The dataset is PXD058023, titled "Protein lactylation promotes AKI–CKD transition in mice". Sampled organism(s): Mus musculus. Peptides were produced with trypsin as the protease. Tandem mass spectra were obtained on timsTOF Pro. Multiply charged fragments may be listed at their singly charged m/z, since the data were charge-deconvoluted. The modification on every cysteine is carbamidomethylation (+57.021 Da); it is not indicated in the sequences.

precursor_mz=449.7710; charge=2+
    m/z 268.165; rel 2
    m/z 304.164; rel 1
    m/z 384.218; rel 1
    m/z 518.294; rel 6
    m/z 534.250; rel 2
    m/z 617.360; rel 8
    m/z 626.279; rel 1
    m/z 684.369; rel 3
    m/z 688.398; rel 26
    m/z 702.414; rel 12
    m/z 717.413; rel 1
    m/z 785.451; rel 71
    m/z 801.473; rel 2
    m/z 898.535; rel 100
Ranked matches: {"IPAVK[hydroxyisobutyryl]ER": "90%"}
PTMs: hydroxyisobutyrylation on K5
Calculated monoisotopic mass: 897.5284 Da
Precursor mass error: -1.0 ppm
Explained intensity: 92%
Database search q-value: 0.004
Stretches of unproven order: E6-R7
Peak labels: 304.16 (y2) | 518.29 (y3) | 617.36 (y4) | 688.40 (y5) | 785.45 (y6) | 384.22 (y6-18^2) | 898.54 (precursor) | 268.17 (internal-PAV)